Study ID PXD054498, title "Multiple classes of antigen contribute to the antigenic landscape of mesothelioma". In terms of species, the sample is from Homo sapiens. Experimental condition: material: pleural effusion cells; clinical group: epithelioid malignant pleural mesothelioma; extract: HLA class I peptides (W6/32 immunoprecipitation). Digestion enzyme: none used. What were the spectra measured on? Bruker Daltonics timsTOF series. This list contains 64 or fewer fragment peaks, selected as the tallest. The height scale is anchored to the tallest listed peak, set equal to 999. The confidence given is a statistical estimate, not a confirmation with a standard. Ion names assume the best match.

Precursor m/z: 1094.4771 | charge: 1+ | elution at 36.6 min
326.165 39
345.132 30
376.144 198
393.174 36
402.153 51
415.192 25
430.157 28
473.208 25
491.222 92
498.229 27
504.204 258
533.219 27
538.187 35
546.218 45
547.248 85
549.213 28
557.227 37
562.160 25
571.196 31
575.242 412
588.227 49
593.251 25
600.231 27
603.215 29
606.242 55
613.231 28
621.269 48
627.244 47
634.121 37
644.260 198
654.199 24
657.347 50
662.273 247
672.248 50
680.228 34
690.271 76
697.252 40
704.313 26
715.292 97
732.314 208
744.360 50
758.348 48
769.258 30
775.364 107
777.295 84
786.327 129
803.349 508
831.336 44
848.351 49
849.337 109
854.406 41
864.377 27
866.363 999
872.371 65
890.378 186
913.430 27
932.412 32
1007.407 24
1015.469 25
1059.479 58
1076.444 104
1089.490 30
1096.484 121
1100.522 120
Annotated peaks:
| m/z | ion |
|---|---|
| 491.222 | y4 |
| 606.242 | y5 +D |
| 866.363 | y7 +PY |
| 326.165 | b3 +DLP |
| 732.314 | b6 +YDQ |
| 803.349 | b7 +A |
| 890.378 | b8 +S |
| 473.208 | y4-H2O |
| 588.227 | y5-H2O |
| 848.351 | y7-H2O |
| 849.337 | y7-NH3 |
| 715.292 | b6-NH3 |
| 786.327 | b7-NH3 |
| 872.371 | b8-H2O |
| 704.313 | a6 |
| 775.364 | a7 |
| 1076.444 | precursor-H2O |
| 376.144 | internal PYD |
| 402.153 | internal DQAS |
| 504.204 | internal PYDQ |
| 575.242 | internal PYDQA |
| 662.273 | internal PYDQAS |
Sequence: DLPYDQASW
ID confidence: almost certain
Modifications: none; Error: -1.7 ppm; Share of listed intensity explained: 67%; Backbone bonds with an ion: 7 of 8; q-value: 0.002; From protein: Chromodomain-helicase-DNA-binding protein 4 (CHD4, Q14839); Organism: Homo sapiens